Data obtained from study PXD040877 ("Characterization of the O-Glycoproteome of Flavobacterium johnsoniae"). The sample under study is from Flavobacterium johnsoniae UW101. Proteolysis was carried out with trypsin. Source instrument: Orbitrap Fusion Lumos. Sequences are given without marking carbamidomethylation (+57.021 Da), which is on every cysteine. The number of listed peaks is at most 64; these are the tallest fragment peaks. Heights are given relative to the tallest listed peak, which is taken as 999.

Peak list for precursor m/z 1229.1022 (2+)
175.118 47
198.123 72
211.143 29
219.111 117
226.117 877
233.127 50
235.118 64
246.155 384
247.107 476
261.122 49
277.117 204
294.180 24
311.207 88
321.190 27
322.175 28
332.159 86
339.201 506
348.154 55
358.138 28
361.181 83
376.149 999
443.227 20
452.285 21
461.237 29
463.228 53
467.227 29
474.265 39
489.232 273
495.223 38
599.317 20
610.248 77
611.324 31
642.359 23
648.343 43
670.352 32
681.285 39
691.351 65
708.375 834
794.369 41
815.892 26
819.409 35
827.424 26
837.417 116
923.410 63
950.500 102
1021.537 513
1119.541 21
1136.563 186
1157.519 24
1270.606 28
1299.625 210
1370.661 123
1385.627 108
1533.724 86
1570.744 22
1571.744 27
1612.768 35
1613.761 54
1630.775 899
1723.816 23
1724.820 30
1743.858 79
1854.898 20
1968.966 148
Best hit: [Formyl]-AFELPQLPYAYDALEPHIDAR - likely, 80%
Ion assignments:
175.118 47 y1
198.123 72 int. PQ-CO
211.143 29 int. LP
219.111 117 a2
226.117 877 int. PQ
233.127 50 int. PY-CO
235.118 64 int. PH
246.155 384 y2
247.107 476 b2
261.122 49 int. PY
277.117 204 int. FE
294.180 24 ?
311.207 88 ?
321.190 27 ?
322.175 28 ?
332.159 86 int. PYA
339.201 506 int. LPQ
348.154 55 a3
358.138 28 b3-H2O
361.181 83 y3
376.149 999 b3
443.227 20 ?
452.285 21 int. LPQL
461.237 29 a4
463.228 53 int. PHID
467.227 29 ?
474.265 39 y4
489.232 273 b4
495.223 38 int. PYAY
599.317 20 int. PQLPY
610.248 77 int. PYAYD
611.324 31 y5
642.359 23 ?
648.343 43 ?
670.352 32 int. PQLPYA
681.285 39 int. PYAYDA
691.351 65 y6-NH3
708.375 834 y6
794.369 41 ?
815.892 26 y14²⁺
819.409 35 y7-H2O
827.424 26 b7
837.417 116 y7
923.410 63 ?
950.500 102 y8
1021.537 513 y9
1119.541 21 y10-NH3
1136.563 186 y10
1157.519 24 ?
1270.606 28 ?
1299.625 210 y11
1370.661 123 y12
1385.627 108 ?
1533.724 86 y13
1570.744 22 ?
1571.744 27 ?
1612.768 35 y14-H2O
1613.761 54 y14-NH3
1630.775 899 y14
1723.816 23 ?
1724.820 30 ?
1743.858 79 y15
1854.898 20 y16-NH3
1968.966 148 y17